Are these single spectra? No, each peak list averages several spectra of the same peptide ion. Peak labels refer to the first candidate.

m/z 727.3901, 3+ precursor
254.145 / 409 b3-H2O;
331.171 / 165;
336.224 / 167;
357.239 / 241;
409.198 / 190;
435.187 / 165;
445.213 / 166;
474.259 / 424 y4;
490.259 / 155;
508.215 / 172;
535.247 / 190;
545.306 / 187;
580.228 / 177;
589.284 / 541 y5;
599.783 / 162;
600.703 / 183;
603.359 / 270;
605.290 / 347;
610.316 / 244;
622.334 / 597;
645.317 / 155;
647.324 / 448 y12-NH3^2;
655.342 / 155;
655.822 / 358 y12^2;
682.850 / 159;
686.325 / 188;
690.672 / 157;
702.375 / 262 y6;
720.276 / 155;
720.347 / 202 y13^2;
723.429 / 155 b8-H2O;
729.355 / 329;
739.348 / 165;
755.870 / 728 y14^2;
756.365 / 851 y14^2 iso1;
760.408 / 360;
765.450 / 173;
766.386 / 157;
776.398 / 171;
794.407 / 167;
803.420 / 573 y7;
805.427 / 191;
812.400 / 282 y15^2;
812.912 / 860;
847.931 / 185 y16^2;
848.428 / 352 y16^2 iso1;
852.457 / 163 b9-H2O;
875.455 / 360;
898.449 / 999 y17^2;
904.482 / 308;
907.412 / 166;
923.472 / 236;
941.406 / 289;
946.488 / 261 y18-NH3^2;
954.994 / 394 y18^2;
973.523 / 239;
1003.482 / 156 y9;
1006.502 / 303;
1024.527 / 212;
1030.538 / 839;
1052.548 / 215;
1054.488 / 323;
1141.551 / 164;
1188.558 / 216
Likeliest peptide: GTLLTALAELGHEATIN(deam)EAVR, confident, 99%

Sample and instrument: The sample under study is from Zea mays. Dissociation method: CID.